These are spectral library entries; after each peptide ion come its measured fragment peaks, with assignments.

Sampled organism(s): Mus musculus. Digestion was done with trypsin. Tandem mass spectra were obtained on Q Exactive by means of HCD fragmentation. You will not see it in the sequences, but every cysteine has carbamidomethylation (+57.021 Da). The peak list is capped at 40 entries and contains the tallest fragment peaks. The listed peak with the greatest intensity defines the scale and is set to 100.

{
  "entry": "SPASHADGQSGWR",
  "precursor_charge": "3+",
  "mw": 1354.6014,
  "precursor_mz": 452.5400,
  "x": [110.072,120.081,129.102,136.076,147.113,157.098,159.092,169.097,169.133,175.071,175.119,185.093,197.098,225.098,229.009,232.615,290.130,296.134,309.204,327.157,361.195,367.173,368.672,417.524,417.855,418.224,423.529,445.719,469.599,505.250,507.230,550.746,577.256,577.756,586.264,634.790,673.302,690.330,805.354,876.390],
  "h": [81,20,100,40,18,94,22,14,21,16,62,45,23,46,20,14,55,36,17,25,16,18,19,23,33,52,29,22,18,92,69,20,15,19,36,26,20,42,48,51],
  "assignment": ["Imm-H","","","","","a2","Imm-W","int(PA)","","","y1","b2","","int(SH)","","","","int(ASH)","","","y2","int(ASHA)","","","","y3","y12+++","","","y4","y9++","y10++","y11-H2O++","y11-NH3++","y11++","y12++","y6-NH3","y6","y7","y8"]
}
ID confidence: 0.99